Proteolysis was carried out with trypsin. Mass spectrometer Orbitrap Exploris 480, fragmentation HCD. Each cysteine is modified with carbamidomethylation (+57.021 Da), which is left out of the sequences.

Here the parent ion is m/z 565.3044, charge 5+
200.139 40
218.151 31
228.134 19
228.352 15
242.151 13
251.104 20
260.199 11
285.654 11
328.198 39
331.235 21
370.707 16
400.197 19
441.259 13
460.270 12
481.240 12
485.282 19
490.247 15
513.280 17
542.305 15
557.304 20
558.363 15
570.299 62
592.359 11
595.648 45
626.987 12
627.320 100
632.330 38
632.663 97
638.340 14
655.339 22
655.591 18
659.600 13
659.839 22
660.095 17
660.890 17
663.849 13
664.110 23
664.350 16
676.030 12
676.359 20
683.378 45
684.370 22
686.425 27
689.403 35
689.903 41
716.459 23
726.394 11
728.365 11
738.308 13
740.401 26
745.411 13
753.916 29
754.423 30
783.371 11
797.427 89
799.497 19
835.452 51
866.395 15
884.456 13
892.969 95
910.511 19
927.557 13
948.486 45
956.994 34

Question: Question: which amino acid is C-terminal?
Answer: K, that is, lysine.

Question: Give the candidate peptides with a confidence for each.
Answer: AVNREINLQDYEGHQKQLQQVIAK
Reliability: 99%
Also possible: none close

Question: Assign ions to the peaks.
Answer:
  200.139 y2-H2O+
  218.151 y2+
  228.134 internal IN
  242.151 internal LQ
  285.654 b5++
  331.235 y3+
  400.197 internal NRE
  441.259 b4+
  513.280 internal NREI
  542.305 a5+
  557.304 y14+++
  558.363 y5+
  570.299 b5+
  592.359 y10++
  595.648 y15+++
  632.663 b16+++
  638.340 y16+++
  660.890 y11++
  676.030 y17+++
  676.359 y17+++ M+1
  683.378 b6+
  686.425 y6+
  689.403 y12++
  689.903 y12++ M+1
  745.411 y13-NH3++
  753.916 y13++
  754.423 y13++ M+1
  797.427 b7+
  799.497 y7+
  835.452 y14++
  884.456 y15-NH3++
  892.969 y15++
  910.511 b8+
  927.557 y8+
  948.486 b16++
  956.994 y16++

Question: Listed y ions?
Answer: y2, y3, y5, y6, y7, y8, y10, y11, y12, y13, y14, y15, y16 and y17.

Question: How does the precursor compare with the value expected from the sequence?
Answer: The computed m/z is 565.3040; the error is therefore +0.8 ppm.

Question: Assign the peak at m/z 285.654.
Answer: m/z 285.654 = b5++; the first 5 residues (AVNRE), charge 2+.